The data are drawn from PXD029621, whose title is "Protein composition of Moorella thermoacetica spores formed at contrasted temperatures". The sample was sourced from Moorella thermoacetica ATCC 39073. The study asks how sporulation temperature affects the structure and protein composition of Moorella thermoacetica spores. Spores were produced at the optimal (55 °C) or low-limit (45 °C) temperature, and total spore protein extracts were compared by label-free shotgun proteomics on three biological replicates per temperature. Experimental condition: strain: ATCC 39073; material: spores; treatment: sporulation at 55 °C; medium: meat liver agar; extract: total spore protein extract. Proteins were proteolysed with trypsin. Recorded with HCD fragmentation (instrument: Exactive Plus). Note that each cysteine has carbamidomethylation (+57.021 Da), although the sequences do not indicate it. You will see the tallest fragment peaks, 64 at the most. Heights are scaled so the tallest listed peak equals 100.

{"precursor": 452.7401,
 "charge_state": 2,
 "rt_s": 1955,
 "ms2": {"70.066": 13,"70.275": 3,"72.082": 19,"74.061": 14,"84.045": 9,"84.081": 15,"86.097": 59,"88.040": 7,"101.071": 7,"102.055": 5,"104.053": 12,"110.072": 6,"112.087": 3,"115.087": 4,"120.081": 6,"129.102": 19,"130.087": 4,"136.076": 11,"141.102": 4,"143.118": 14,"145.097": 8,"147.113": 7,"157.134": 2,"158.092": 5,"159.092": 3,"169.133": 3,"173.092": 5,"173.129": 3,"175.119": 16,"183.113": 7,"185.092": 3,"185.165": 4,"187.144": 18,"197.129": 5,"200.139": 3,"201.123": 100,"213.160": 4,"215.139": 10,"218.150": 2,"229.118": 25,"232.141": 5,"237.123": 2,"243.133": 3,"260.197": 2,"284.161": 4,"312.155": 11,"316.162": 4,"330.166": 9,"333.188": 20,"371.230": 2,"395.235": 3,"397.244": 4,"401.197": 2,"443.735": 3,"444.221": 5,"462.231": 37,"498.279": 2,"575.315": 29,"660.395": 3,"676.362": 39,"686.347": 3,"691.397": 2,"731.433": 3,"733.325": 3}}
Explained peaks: 175.119 -> y1 +R, 232.141 -> y2 +G, 333.188 -> y3 +T, 462.231 -> y4 +E, 575.315 -> y5 +L, 676.362 -> y6 +T, 229.118 -> b2 +DL, 330.166 -> b3 +T, 158.092 -> y1-NH3, 316.162 -> y3-NH3, 444.221 -> y4-H2O, 312.155 -> b3-H2O, 88.040 -> a1, 201.123 -> a2, 443.735 -> precursor-H2O^2+, 187.144 -> internal LT-CO, 197.129 -> internal LT-H2O, 215.139 -> internal LT, 243.133 -> internal LE, 74.061 -> imm T, 84.045 -> imm E-H2O, 86.097 -> imm L/I, 102.055 -> imm E, 112.087 -> imm R-NH3
Putative IDs:
1) DLTLETGR | 0.99
Monoisotopic mass: 903.4662 Da
Mass error: -0.6 ppm
Explained intensity: 66%
Bond coverage: 6 of 7
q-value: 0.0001
Order not shown by the fragments: D1-L2